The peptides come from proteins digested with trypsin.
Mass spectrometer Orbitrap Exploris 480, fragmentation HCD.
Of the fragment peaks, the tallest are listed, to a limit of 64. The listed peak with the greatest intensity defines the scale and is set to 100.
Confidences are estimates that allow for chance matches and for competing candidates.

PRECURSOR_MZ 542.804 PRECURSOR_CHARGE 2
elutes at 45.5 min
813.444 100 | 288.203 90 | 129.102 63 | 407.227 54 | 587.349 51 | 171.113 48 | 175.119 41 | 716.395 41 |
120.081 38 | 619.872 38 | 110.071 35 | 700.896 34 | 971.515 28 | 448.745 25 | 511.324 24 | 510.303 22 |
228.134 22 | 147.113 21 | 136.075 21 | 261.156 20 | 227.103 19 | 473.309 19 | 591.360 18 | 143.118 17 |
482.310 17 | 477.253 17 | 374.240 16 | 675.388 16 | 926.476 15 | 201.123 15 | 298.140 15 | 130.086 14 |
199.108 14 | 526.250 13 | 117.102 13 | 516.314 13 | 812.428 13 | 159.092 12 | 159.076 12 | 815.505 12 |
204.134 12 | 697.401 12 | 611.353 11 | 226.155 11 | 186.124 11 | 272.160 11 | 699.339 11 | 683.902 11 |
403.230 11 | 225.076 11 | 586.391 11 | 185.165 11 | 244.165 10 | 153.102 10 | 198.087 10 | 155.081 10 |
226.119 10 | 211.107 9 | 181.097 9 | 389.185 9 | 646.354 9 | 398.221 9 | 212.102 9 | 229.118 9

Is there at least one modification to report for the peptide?
No modifications to list.

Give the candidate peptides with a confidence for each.
IGTPEALDLR
Conf.: high
Alternative assignments: nothing close

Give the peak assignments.
143.118 = a2, 153.102 = b2-H2O, 159.076 = internal-GT, 171.113 = b2, 175.119 = y1, 181.097 = internal-TP-H2O, 199.108 = internal-TP, 201.123 = internal-LD-CO, 227.103 = internal-PE, 229.118 = internal-LD, 244.165 = a3, 272.160 = b3, 288.203 = y2, 298.140 = internal-PEA, 398.221 = y7-H2O++, 403.230 = y3, 407.227 = y7++, 448.745 = y8-H2O++, 477.253 = y9-H2O++, 516.314 = y4, 526.250 = internal-PEALD, 587.349 = y5, 716.395 = y6, 813.444 = y7, 971.515 = y9

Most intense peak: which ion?
That's y7 at m/z 813.444, in other words the last 7 residues (PEALDLR), charge 1+.

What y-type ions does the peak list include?
y1, y2, y3, y4, y5, y6, y7 and y9.

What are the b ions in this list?
b2 and b3.